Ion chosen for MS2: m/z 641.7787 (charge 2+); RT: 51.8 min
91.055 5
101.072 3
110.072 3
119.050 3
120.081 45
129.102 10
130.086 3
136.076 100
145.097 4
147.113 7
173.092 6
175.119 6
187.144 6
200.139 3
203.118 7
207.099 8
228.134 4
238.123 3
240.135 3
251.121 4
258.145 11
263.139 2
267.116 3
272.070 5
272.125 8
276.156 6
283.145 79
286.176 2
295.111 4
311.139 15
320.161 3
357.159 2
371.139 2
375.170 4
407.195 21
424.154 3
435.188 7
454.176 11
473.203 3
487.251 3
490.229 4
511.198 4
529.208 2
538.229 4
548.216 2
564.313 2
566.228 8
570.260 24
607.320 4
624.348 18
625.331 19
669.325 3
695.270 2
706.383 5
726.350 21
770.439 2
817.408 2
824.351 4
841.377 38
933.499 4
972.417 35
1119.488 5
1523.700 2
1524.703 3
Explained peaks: immonium F at 120.081, y1-H2O at 129.102, y1-NH3 at 130.086, immonium Y at 136.076, y1 at 147.113, y2-H2O at 258.145, internal VY at 263.139, internal YM-CO at 267.116, internal N(deam)GV at 272.125, y2 at 276.156, a2 at 283.145, internal YM at 295.111, b2 at 311.139, internal GVY at 320.161, y3 at 407.195, internal YME at 424.154, internal N(deam)GVY at 435.188, y4 at 570.260, y5 at 669.325, y6 at 726.350, y7-NH3 at 824.351, y7 at 841.377, y8 at 972.417, y9 at 1119.488
Possible sequences:
- YFMN(deam)GVYMEK (prob. 99%)
PTMs: deamidation on N4
Mass error: +1.5 ppm
Cleavages seen: 9 of 9
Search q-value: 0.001
Residues the ladder does not order: none

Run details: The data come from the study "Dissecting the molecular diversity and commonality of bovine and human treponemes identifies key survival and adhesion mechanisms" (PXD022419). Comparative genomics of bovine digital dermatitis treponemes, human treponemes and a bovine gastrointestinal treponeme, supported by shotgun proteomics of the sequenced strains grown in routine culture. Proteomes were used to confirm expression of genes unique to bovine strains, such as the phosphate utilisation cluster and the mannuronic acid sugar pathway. Conditions of this sample: organism: Treponema phagedenis; material: cell pellet. Proteolysis: trypsin. Data were collected on Q Exactive.